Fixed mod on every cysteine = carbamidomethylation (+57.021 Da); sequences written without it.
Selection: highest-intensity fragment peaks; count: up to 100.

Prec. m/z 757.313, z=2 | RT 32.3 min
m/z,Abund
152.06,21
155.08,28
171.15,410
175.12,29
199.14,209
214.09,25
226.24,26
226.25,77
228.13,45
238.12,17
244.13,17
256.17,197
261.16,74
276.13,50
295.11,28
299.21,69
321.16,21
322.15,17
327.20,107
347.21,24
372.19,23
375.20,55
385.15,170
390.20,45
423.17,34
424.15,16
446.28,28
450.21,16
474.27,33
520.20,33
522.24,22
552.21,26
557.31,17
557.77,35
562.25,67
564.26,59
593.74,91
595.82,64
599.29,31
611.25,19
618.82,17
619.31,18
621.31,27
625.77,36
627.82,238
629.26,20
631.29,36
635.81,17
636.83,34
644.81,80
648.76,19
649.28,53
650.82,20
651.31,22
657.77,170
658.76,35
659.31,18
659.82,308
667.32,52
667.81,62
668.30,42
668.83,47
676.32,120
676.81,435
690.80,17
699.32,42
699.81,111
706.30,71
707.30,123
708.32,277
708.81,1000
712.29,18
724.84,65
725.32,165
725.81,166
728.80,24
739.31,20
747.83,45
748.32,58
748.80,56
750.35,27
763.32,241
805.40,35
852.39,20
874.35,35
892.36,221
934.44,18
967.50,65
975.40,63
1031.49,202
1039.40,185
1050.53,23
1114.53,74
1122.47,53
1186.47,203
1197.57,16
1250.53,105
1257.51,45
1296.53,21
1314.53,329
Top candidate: GPM(+15.99)T(+79.97)PEQLNM(+15.99)QR, fairly confident
Modified residues: oxidation on M3, phosphorylation on T4 and oxidation on M10
Monoisotopic mass: 1512.6102 Da
Intensity explained: 16%
Bond coverage: 8 of 11
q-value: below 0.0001
Order not fixed by the main ion series: M3-T4, Q7-L8, M10-Q11
Identified fragments: {"y1": 175.12, "y3": 450.21, "y4": 564.26, "y6": 805.40, "y7": 934.44, "y8": 1031.49, "y11^2": 728.80, "b2": 155.08, "y8-64": 967.50, "y9-98": 1114.53, "y9-98^2": 557.77, "y10-98^2": 631.29, "b3-64": 238.12, "b4-98": 385.15, "b6-98": 611.25, "b7-98": 739.31, "b8-98": 852.39, "parent-98^2": 708.32, "parent-64^2": 725.32, "parent-17^2": 748.80}
Likely co-fragmented peptide: VVGAFM(+15.99)EGGSGDENK (2+), giving b2 199.14, b3 256.17, y2 261.16, b4 327.20, y3 390.20, b5 474.27, y5 562.25, b6 621.31, y6 649.28, y7 706.30, b7 750.35, y8 763.32, y9 892.36, y10 1039.40, y11 1186.47, y12 1257.51, y13 1314.53

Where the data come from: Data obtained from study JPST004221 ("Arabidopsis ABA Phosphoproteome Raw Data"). Origin (species): Arabidopsis thaliana. Sample details: strain: Col-0; genotype: wild type; material: root; treatment: abscisic acid (ABA); dose: 50 µM; time: 0 min; extract: phosphopeptide enrichment (HAMMOC). The peptides come from proteins digested with trypsin. The peptide ions were fragmented by HCD; the mass spectrometer was Q Exactive.